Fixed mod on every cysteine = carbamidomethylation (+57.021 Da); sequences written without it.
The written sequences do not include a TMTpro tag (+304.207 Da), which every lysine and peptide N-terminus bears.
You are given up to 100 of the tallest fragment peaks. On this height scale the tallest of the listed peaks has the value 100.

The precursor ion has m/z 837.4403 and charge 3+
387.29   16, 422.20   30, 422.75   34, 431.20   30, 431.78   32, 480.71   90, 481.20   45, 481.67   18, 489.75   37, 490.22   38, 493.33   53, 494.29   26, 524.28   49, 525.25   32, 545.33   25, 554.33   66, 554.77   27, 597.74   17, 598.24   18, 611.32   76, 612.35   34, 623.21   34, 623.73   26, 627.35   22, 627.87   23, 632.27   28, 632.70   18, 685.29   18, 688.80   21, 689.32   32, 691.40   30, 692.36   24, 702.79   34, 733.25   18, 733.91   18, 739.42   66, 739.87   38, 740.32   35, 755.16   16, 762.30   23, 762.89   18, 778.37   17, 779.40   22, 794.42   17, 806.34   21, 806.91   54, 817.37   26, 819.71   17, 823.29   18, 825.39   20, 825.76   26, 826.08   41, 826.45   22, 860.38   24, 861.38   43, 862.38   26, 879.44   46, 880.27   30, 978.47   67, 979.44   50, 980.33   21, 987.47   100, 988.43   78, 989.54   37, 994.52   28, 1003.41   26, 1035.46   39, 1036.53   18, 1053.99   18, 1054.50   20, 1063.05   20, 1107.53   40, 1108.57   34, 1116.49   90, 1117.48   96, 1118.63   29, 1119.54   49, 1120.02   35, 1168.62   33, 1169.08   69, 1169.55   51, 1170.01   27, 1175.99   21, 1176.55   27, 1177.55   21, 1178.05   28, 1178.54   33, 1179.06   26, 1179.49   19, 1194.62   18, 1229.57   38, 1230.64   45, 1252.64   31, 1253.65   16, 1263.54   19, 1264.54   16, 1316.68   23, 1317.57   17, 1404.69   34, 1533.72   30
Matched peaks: 387.29: y3 +LVR, 524.28: y4 +H, 611.32: y5 +S, 739.42: y6 +Q, 987.47: y8 +FT, 1116.49: y9 +E, 1229.57: y10 +L, 1316.68: y11 +S, 702.79: y12^2 +S, 493.33: b2 +ST, 691.40: b4 +PT, 778.37: b5 +S, 879.44: b6 +T, 978.47: b7 +V, 1107.53: b8 +E, 1194.62: b9 +S, 762.30: b12^2 +SLE, 1119.54: b18^2, 1169.08: b19^2 +V, 861.38: b6-H2O, 1176.55: b9-H2O, 632.27: b10-H2O^2, 688.80: b11-H2O^2, 612.35: y5 isotope, 862.38: b6-H2O isotope, 880.27: b6 isotope, 979.44: b7 isotope, 988.43: y8 isotope, 1108.57: b8 isotope, 1177.55: b9-H2O isotope, 1317.57: y11 isotope
Match: STPTSTVESSLEFTQSHLVR
How sure: very high
Modifications: only the fixed ones; Chemical formula: C102[13C]7H177N27[15N]2O38; Precursor mass error: +0.2 ppm; Share of listed intensity explained: 39%; Backbone bonds with an ion: 16 of 19; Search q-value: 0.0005; Neutral mass: 2509.299 Da; Residues whose order the peaks leave open: S1-T2, P3-T4, F13-T14

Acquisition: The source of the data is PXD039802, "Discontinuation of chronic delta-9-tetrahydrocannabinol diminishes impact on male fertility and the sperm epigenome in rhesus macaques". The sample under study is from Macaca mulatta. Sample details: run type: fraction series; material: seminal fluid; mixed conditions: pre-THC, moderate THC, heavy THC and post-discontinuation samples plus pooled reference. Proteins were subjected to digestion with trypsin. The data come from Orbitrap Fusion. Low-resolution MS/MS; allow 0.5 m/z on fragment masses.